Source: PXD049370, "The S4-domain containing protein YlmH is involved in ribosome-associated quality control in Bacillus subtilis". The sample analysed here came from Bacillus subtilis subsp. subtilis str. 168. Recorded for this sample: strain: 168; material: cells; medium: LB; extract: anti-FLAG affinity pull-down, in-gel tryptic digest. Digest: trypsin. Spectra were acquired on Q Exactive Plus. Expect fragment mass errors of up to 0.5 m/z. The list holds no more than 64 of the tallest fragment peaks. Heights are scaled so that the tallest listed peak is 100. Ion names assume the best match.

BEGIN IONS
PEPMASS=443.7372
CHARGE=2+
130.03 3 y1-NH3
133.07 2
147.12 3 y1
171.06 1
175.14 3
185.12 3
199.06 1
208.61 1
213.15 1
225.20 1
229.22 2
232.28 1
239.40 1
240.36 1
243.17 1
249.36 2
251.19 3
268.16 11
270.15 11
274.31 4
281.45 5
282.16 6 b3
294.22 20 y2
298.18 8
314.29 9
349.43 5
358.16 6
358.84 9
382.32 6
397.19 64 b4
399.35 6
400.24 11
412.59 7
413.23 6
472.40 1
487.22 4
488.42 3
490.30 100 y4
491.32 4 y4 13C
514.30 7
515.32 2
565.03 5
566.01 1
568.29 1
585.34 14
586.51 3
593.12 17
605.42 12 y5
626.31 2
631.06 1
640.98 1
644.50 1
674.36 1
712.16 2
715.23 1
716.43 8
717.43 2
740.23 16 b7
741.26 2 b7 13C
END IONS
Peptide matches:
  [Gln->pyro-Glu]-QGLDPVFK (0.90)
PTMs: cyclisation to pyroglutamate on the N-terminus | Elemental formula: C42H63N9O12 | Calculated monoisotopic mass: 885.4596 Da | Intensity explained: 53% | Bond coverage: 4 of 7 | From protein: Amino-acid carrier protein AlsT (alsT, Q45068) | Protein positions: 438-445 | Protein's organism: Bacillus subtilis | Measured neutral mass: 885.460 Da